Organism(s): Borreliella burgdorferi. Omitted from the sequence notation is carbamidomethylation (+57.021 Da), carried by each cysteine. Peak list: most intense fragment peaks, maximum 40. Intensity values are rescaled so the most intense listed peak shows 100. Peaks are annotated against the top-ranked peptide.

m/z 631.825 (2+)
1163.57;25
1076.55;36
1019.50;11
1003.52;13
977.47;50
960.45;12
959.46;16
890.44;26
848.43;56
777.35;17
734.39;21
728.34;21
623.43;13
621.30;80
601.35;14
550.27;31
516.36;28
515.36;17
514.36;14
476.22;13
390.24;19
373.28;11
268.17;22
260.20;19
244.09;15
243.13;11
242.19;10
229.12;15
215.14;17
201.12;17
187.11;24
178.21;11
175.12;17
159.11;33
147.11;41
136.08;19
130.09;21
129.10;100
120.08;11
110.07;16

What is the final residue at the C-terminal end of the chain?
K (lysine).

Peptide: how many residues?
Its length is 12 residues.

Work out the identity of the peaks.
147.11 (y1 +K), 390.24 (y4 +SGV), 550.27 (y5 +C), 621.30 (y6 +A), 734.39 (y7 +I), 848.43 (y8 +N), 977.47 (y9 +E), 1076.55 (y10 +V), 1163.57 (y11 +S), 187.11 (b2 +VS), 960.45 (b9), 129.10 (y1-H2O), 130.09 (y1-NH3), 959.46 (y9-H2O), 268.17 (b3-H2O), 159.11 (a2), 201.12 (int VE-CO), 229.12 (int VE), 244.09 (int EN)

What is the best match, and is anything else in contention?
VSVENIACSGVK [99%]

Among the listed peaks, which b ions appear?
b2 and b9.